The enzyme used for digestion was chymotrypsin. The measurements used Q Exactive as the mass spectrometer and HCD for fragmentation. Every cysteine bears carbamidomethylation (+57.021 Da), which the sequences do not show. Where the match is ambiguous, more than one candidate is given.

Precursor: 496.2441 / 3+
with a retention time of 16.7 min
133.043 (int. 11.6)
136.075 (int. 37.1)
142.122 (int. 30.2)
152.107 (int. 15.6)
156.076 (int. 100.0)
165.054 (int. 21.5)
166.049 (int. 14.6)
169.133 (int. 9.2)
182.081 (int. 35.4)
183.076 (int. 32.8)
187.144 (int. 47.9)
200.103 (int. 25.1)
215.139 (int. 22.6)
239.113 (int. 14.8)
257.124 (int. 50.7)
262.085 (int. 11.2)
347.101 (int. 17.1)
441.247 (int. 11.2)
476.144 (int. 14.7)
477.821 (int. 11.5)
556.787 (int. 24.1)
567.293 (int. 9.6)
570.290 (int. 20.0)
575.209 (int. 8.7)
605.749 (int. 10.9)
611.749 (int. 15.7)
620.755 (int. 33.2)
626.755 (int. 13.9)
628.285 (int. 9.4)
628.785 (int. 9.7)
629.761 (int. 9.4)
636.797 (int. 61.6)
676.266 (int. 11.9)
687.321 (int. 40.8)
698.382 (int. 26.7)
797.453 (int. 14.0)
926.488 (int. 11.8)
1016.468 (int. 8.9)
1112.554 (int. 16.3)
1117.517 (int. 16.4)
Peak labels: [(156.08, "y1"), (257.12, "y2"), (441.25, "y4"), (570.29, "y5"), (698.38, "y6"), (797.45, "y7"), (926.49, "y8"), (1112.55, "y10"), (556.79, "y10 2+"), (636.80, "y11 2+"), (687.32, "y12 2+"), (215.14, "b2"), (1117.52, "b10"), (239.11, "y2-H2O"), (628.29, "y11-NH3 2+"), (187.14, "a2"), (262.09, "int TC"), (347.10, "int CGE"), (476.14, "int CGEE"), (133.04, "imm(C(cam))"), (628.79, "y11-NH3 2+ 13C")]
Putative peptide: LTCGEEVKEAITH (high)
Modified residues: only the fixed ones; Calculated monoisotopic mass: 1485.7133 Da; Mass error: -1.9 ppm; Bonds covered: 11 of 12; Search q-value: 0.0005; Neutral mass: 1485.710 Da